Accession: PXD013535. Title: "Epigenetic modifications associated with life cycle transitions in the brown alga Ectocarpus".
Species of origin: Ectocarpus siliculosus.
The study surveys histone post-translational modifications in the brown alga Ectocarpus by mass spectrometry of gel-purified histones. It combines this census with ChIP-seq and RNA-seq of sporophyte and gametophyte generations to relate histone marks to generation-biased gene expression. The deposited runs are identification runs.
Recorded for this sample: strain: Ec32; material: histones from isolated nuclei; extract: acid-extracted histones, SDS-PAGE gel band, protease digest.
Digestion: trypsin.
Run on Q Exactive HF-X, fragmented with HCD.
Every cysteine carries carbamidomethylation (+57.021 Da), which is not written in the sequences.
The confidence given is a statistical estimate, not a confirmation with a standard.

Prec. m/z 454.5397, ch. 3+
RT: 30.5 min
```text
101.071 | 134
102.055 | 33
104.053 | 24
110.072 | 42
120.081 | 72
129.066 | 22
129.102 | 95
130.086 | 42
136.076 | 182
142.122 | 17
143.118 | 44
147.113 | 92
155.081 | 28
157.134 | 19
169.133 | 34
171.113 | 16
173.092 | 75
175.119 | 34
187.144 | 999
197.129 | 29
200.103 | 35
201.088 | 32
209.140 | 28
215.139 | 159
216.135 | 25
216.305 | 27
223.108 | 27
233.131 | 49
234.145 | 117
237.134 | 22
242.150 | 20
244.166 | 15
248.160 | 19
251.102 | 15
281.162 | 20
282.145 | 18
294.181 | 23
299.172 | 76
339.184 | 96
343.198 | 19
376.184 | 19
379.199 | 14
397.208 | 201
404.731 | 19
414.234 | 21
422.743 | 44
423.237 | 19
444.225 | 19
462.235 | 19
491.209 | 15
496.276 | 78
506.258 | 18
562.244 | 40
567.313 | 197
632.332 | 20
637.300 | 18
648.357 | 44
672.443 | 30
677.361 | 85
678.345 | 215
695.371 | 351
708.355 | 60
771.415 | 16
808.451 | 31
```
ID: KYVDMYADNDK [very likely]
PTMs: none | Error: +0.3 ppm | Matched intensity: 12% | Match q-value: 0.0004 | Taxon: Ectocarpus siliculosus | Observed mass: 1360.597 Da
Fragment annotation:
```text
101.071 | 134 (?)
102.055 | 33 (?)
104.053 | 24 (M immonium)
110.072 | 42 (?)
120.081 | 72 (?)
129.066 | 22 (?)
129.102 | 95 (y1-18)
130.086 | 42 (y1-17)
136.076 | 182 (Y immonium)
142.122 | 17 (?)
143.118 | 44 (?)
147.113 | 92 (y1)
155.081 | 28 (?)
157.134 | 19 (?)
169.133 | 34 (?)
171.113 | 16 (?)
173.092 | 75 (?)
175.119 | 34 (?)
187.144 | 999 (?)
197.129 | 29 (?)
200.103 | 35 (?)
201.088 | 32 (?)
209.140 | 28 (?)
215.139 | 159 (?)
216.135 | 25 (?)
216.305 | 27 (?)
223.108 | 27 (?)
233.131 | 49 (?)
234.145 | 117 (?)
237.134 | 22 (?)
242.150 | 20 (?)
244.166 | 15 (?)
248.160 | 19 (?)
251.102 | 15 (?)
281.162 | 20 (?)
282.145 | 18 (?)
294.181 | 23 (?)
299.172 | 76 (?)
339.184 | 96 (?)
343.198 | 19 (?)
376.184 | 19 (y3)
379.199 | 14 (?)
397.208 | 201 (?)
404.731 | 19 (?)
414.234 | 21 (?)
422.743 | 44 (?)
423.237 | 19 (?)
444.225 | 19 (?)
462.235 | 19 (?)
491.209 | 15 (y4)
496.276 | 78 (?)
506.258 | 18 (b4)
562.244 | 40 (y5)
567.313 | 197 (?)
632.332 | 20 (?)
637.300 | 18 (b5)
648.357 | 44 (?)
672.443 | 30 (?)
677.361 | 85 (?)
678.345 | 215 (?)
695.371 | 351 (?)
708.355 | 60 (?)
771.415 | 16 (?)
808.451 | 31 (?)
```
Probably mixed in: TLQAVYSK [z=2] - b2 215.139, y2 234.145, b3 343.198, y3 397.208, b4 414.234, y4 496.276, y5 567.313, y6 695.371, y7 808.451